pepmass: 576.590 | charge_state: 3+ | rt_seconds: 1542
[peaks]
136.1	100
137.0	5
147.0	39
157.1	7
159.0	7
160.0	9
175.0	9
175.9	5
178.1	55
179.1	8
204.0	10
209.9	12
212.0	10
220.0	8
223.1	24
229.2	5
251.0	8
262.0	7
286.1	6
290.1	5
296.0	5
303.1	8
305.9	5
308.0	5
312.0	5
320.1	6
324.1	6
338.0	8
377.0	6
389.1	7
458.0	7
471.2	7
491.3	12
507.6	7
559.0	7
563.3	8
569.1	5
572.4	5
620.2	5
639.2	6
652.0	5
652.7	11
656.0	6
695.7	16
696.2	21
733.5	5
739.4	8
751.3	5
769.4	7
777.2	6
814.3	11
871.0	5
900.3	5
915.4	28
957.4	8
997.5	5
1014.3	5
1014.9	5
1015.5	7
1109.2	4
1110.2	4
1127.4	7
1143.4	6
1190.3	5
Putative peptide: SSYSC[Carbamidomethyl]EVTH[Carbamidomethyl]EGSTVK
Chance of being right: 70%
Annotated peaks: 136.1 [immonium Y], 147.0 [y1], 157.1 [b2-H2O], 175.0 [b2], 320.1 [b3-H2O], 338.0 [b3], 491.3 [y5], 507.6 [y9 2+], 572.4 [y10 2+], 620.2 [y6], 652.7 [y11 2+], 695.7 [y12 2+], 814.3 [y7], 915.4 [y8], 997.5 [y9-NH3], 1143.4 [y10]

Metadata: Digestion was done with trypsin. MS2 fragmentation method: HCD. Fragment tolerance: 0.5 m/z.